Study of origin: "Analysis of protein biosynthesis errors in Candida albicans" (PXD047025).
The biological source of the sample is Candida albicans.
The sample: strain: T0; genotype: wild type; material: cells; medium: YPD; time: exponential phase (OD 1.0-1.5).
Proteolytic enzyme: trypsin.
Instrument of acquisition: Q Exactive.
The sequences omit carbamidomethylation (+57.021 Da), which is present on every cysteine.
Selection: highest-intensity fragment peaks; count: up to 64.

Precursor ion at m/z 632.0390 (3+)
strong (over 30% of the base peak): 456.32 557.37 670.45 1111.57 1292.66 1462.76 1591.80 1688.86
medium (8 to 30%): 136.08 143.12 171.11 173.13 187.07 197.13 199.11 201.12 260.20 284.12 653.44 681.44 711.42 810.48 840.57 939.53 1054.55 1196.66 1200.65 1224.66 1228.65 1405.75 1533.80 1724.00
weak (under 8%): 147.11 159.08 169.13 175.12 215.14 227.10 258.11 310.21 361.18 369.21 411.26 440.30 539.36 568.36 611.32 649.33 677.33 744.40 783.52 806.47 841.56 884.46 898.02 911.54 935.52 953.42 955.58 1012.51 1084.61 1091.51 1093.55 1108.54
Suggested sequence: VALRQLEEDGIITPVLK
Reliability: secure
Other possibilities: -
Elemental formula: C85H148N22O26 | Error: +0.9 ppm | Share of listed intensity explained: 51% | Bond coverage: 14 of 16 | Protein match: Small ribosomal subunit protein eS25 (RPS25B, A0A1D8PNQ6) | Location: 78-94 | Observed mass: 1893.095 Da | Order taken from the database: L3-R4, P14-V15
Peaks accounted for: 147.11 (y1), 260.20 (y2), 456.32 (y4), 557.37 (y5), 670.45 (y6), 783.52 (y7), 955.58 (y9), 1084.61 (y10), 1724.00 (y15), 898.02 (y16^2), 171.11 (b2), 440.30 (b4), 568.36 (b5), 681.44 (b6), 810.48 (b7), 939.53 (b8), 1054.55 (b9), 1111.57 (b10), 1224.66 (b11), 539.36 (y5-H2O), 1196.66 (y11-NH3), 1093.55 (b10-H2O), 143.12 (a2), 653.44 (a6), 169.13 (int. PV-CO), 197.13 (int. PV), 199.11 (int. TP), 215.14 (int. IT), 310.21 (int. PVL), 411.26 (int. ITPV)